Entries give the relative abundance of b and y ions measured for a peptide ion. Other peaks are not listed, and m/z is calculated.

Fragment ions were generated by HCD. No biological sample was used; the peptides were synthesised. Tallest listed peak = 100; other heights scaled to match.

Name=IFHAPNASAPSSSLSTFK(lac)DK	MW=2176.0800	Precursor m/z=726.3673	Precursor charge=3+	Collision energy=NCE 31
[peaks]
147.1128; 100 <y1> / 261.1598; 2 <b2> / 262.1397; 15 <y2>
376.1979; 6 <b7++> / 398.2187; 40 <b3> / 399.2056; 14 <y6++>
419.7140; 4 <b8++> / 455.2325; 12 <b9++> / 462.2558; 35 <y3>
469.2558; 65 <b4> / 499.2637; 14 <y8++> / 503.7589; 8 <b10++>
547.2749; 8 <b11++> / 609.3243; 41 <y4> / 634.3069; 24 <b13++>
634.8221; 55 <y11++> / 680.3515; 20 <b6> / 710.3719; 21 <y5>
749.3752; 3 <y14++> / 751.3886; 6 <b7> / 797.4039; 64 <y6>
806.3967; 1 <y15++> / 838.4206; 21 <b8> / 890.4416; 55 <y17++>
909.4577; 50 <b9> / 910.4880; 76 <y7> / 997.5201; 26 <y8>
1032.5052; 12 <y19++> / 1084.5521; 16 <y9> / 1093.5425; 5 <b11>
1171.5841; 30 <y10> / 1268.6368; 38 <y11> / 1339.6740; 3 <y12>
1380.6907; 5 <b14> / 1426.7061; 3 <y13>
END

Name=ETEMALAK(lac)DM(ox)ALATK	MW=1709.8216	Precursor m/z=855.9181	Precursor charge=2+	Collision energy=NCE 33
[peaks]
147.1128; 53 <y1> / 231.0975; 31 <b2> / 248.1605; 35 <y2>
319.1976; 50 <y3> / 360.1401; 51 <b3> / 383.1942; 14 <y7++>
432.2816; 34 <y4> / 491.1806; 15 <b4> / 503.3188; 22 <y5>
562.2177; 15 <b5> / 650.3542; 19 <y6> / 765.3811; 43 <y7>
965.4972; 52 <y8> / 1036.5343; 100 <y9> / 1149.6184; 61 <y10>
1220.6555; 32 <y11>
END

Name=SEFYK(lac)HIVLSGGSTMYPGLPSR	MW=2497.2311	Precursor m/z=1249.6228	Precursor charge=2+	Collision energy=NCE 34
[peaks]
175.1190; 15 <y1> / 217.0819; 31 <b2> / 262.1510; 2 <y2>
359.2037; 43 <y3> / 364.1503; 57 <b3> / 472.2878; 4 <y4>
527.2136; 19 <b4> / 529.3093; 6 <y5> / 626.3621; 77 <y6>
727.3297; 28 <b5> / 761.3901; 7 <y15++> / 789.4254; 18 <y7>
864.3887; 100 <b6> / 886.4616; 4 <y17++> / 920.4658; 7 <y8>
977.4727; 66 <b7> / 986.5197; 2 <y18++> / 1021.5135; 9 <y9>
1076.5411; 39 <b8> / 1108.5455; 8 <y10> / 1165.5670; 10 <y11>
1189.6252; 10 <b9> / 1222.5885; 42 <y12> / 1276.6572; 4 <b10>
1309.6205; 76 <y13> / 1422.7046; 69 <y14> / 1477.7322; 3 <b13>
1521.7729; 89 <y15> / 1634.8571; 28 <y16> / 1771.9160; 20 <y17>
END

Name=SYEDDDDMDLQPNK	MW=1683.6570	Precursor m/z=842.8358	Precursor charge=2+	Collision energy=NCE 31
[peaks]
147.1128; 8 <y1> / 251.1026; 38 <b2> / 261.1557; 14 <y2>
358.2085; 100 <y3> / 380.1452; 4 <b3> / 486.2671; 16 <y4>
495.1722; 4 <b4> / 599.3511; 12 <y5> / 610.1991; 2 <b5>
653.2668; 2 <y11++> / 714.3781; 9 <y6> / 717.7881; 1 <y12++>
799.3198; 1 <y13++> / 840.2530; 4 <b7> / 845.4186; 8 <y7>
960.4455; 5 <y8> / 971.2935; 1 <b8> / 1075.4724; 9 <y9>
1190.4994; 9 <y10> / 1199.4045; 1 <b10> / 1305.5264; 15 <y11>
1434.5690; 9 <y12>
END

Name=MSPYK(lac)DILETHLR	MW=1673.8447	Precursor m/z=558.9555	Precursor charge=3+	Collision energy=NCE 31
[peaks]
175.1190; 83 <y1> / 219.0798; 75 <b2> / 263.6584; 21 <y4++>
288.2030; 46 <y2> / 328.1797; 14 <y5++> / 384.7218; 22 <y6++>
425.2619; 41 <y3> / 441.2638; 16 <y7++> / 498.7773; 4 <y8++>
526.3096; 96 <y4> / 598.8353; 21 <y9++> / 655.3522; 100 <y5>
680.3670; 33 <y10++> / 728.8934; 71 <y11++> / 768.4363; 84 <y6>
772.4094; 35 <y12++> / 794.3389; 7 <b6> / 881.5203; 13 <y7>
907.4230; 5 <b7> / 996.5472; 62 <y8> / 1196.6633; 33 <y9>
1359.7267; 8 <y10>
END

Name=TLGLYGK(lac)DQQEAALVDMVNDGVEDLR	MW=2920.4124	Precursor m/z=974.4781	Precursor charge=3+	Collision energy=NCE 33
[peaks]
175.1190; 25 <y1> / 215.1390; 16 <b2> / 272.1605; 23 <b3>
288.2030; 90 <y2> / 385.2445; 22 <b4> / 403.2263; 17 <b7++>
403.2299; 17 <y3> / 459.2198; 5 <y8++> / 532.2725; 13 <y4>
548.3079; 18 <b5> / 588.7984; 20 <b10++> / 631.3409; 8 <y5>
653.3197; 59 <b11++> / 688.3624; 82 <y6> / 688.8383; 37 <b12++>
724.3568; 18 <b13++> / 780.8989; 5 <b14++> / 803.3893; 45 <y7>
805.4454; 13 <b7> / 917.4323; 100 <y8> / 920.4724; 13 <b8>
1016.5007; 43 <y9> / 1048.5310; 15 <b9> / 1147.5413; 30 <y10>
1176.5895; 13 <b10> / 1262.5681; 59 <y11> / 1305.6321; 5 <b11>
1361.6366; 19 <y12> / 1376.6692; 8 <b12> / 1447.7063; 22 <b13>
1474.7206; 7 <y13> / 1545.7577; 5 <y14>
END